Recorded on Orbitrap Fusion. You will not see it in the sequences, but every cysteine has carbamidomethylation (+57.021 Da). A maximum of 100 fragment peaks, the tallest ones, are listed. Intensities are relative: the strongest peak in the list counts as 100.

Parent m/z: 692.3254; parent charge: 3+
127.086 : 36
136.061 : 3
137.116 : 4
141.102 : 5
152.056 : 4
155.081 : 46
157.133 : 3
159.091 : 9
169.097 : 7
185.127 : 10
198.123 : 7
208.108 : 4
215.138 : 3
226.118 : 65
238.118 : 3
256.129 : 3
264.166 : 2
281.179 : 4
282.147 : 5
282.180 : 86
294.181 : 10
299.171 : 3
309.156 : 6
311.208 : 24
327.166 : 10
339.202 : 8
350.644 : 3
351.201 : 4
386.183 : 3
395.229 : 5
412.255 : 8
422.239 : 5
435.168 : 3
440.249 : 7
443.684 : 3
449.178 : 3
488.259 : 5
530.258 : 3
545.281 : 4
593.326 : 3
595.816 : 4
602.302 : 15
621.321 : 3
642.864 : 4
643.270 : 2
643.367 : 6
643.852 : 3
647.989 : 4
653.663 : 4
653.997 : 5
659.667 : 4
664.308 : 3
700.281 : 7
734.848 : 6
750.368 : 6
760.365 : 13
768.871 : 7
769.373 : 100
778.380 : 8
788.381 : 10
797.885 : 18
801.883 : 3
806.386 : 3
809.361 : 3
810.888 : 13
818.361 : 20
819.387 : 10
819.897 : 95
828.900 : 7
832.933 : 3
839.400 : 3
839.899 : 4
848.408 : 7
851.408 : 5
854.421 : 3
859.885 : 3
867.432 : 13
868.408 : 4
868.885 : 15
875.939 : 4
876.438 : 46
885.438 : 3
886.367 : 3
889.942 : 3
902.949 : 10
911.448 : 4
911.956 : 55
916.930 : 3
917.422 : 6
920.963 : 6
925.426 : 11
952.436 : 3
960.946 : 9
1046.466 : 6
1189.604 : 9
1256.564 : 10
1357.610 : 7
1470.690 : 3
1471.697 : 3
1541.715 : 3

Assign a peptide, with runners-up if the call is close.
GPALTPIR[Label:13C(6)15N(4)]DEEWGGHS[Phospho]PR[Label:13C(6)15N(4)]
Probability: 0.99

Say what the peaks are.
a2 = 127.086 | int PA-28 = 141.102 | b2 = 155.081 | immonium W = 159.091 | int PA = 169.097 | y1 = 185.127 | a3 = 198.123 | b3-18 = 208.108 | int LT = 215.138 | b3 = 226.118 | y2-18 = 264.166 | int R[Label:13C(6)15N(4)]D = 282.147 | y2 = 282.180 | a4 = 311.208 | b4 = 339.202 | y6^2+ = 350.644 | y3-98 = 351.201 | int IR[Label:13C(6)15N(4)]D = 395.229 | a5 = 412.255 | b5-18 = 422.239 | y7-17^2+ = 435.168 | b5 = 440.249 | y7^2+ = 443.684 | y3 = 449.178 | y4-98 = 488.259 | y5-98 = 545.281 | y6-98 = 602.302 | int PIR[Label:13C(6)15N(4)]DE = 621.321 | precursor-98^3+ = 659.667 | y11-98^2+ = 664.308 | y6 = 700.281 | int PIR[Label:13C(6)15N(4)]DEE = 750.368 | y13-98^2+ = 769.373 | y7-98 = 788.381 | y13-18^2+ = 809.361 | y13^2+ = 818.361 | y14-98^2+ = 819.897 | b16-98^2+ = 848.408 | y14-18^2+ = 859.885 | y14^2+ = 868.885 | y15-98^2+ = 876.438 | y16-98^2+ = 911.956 | y8-98 = 917.422 | y15^2+ = 925.426 | y16-17^2+ = 952.436 | y16^2+ = 960.946 | y9-98 = 1046.466 | b11 = 1189.604

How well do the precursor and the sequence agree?
Calculated m/z: 692.3252; error: +0.4 ppm.

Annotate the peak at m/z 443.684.
The ion observed at m/z 443.684 is y7^2+. It represents the last 7 residues (WGGHSPR), charge 2+.

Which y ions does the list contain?
y1, y2, y3, y6, y7, y13, y14, y15 and y16.

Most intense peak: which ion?
m/z 769.373 is identified as y13-98^2+, representing the last 13 residues (PIRDEEWGGHSPR), charge 2+ after loss of phosphoric acid.